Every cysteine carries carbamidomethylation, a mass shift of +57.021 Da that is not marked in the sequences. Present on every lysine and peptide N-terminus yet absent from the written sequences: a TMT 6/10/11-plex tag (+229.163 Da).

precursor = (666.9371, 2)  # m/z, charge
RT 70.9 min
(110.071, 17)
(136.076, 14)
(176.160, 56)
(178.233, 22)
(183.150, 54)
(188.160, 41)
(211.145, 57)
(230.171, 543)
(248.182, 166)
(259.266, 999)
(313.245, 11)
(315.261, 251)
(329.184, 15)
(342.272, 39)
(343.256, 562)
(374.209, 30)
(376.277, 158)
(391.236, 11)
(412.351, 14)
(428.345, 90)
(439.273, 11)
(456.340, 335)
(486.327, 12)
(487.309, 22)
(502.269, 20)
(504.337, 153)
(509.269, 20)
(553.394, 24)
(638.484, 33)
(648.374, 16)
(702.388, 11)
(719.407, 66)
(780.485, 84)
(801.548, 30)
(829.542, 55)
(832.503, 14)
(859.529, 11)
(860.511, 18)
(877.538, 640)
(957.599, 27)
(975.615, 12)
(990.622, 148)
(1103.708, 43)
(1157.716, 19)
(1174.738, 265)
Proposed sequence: LLPLYQK
Confidence: 99%
Molecular formula: C59[13C]8H111N11[15N]2O14
Calculated monoisotopic mass: 1331.8583 Da
Mass error: +1.0 ppm
Share of listed intensity explained: 64%
Protein match: Uncharacterized isochorismatase family protein PncA (pncA, O32091)
Measured neutral mass: 1331.860 Da
Residues the ladder does not order: L4-Y5
Fragment assignments: 376.277 is y1 | 504.337 is y2 | 780.485 is y4 | 877.538 is y5 | 439.273 is y5^2+ | 990.622 is y6 | 343.256 is b1 | 456.340 is b2 | 553.394 is b3 | 829.542 is b5 | 957.599 is b6 | 486.327 is y2-18 | 487.309 is y2-17 | 860.511 is y5-17 | 315.261 is a1 | 428.345 is a2 | 801.548 is a5 | 183.150 is internal-LP-28 | 211.145 is internal-LP | 374.209 is internal-PLY | 502.269 is internal-PLYQ | 136.076 is immonium Y | 230.171 is intact tag

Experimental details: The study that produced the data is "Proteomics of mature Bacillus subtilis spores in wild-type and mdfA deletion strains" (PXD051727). The sample derives from Bacillus subtilis PY79. Sample conditions: strain: PY79; material: mature spores; extract: high pH reversed-phase peptide fraction; fraction: 8. Digestion was done with trypsin. Mass spectrometer used: Orbitrap Fusion.